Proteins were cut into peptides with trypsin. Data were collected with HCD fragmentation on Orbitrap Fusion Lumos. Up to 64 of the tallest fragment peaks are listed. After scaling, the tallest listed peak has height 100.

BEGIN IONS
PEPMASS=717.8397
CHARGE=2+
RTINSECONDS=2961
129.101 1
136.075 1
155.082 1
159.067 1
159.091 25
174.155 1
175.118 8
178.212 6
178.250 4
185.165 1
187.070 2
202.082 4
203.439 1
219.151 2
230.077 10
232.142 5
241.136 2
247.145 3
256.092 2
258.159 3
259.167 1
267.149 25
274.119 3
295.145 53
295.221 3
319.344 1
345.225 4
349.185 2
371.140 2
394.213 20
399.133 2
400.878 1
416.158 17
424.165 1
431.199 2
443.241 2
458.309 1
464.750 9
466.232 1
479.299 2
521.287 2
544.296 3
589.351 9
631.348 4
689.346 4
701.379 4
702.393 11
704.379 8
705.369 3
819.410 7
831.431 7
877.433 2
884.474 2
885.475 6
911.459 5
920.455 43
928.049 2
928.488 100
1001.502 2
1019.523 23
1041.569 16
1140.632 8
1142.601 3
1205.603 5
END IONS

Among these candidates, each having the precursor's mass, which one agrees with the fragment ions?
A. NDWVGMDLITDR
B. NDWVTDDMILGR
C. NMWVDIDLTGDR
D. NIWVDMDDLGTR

Candidate B, NDWVTDDMILGR.

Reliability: 0.99
Ions assigned: 159.091 W immonium; 175.118 y1; 202.082 a2; 230.077 b2; 232.142 y2; 345.225 y3; 399.133 b3-NH3; 416.158 b3; 458.309 y4; 589.351 y5; 704.379 y6; 819.410 y7; 920.455 y8; 1001.502 y9-H2O; 1019.523 y9; 1205.603 y10
Probably co-isolated: FFVLPEATNQLR, 2+, precursor 717.89. Ions: 295.145 b2; 394.213 b3; 702.393 y6; 831.431 y7; 928.488 y8; 1041.569 y9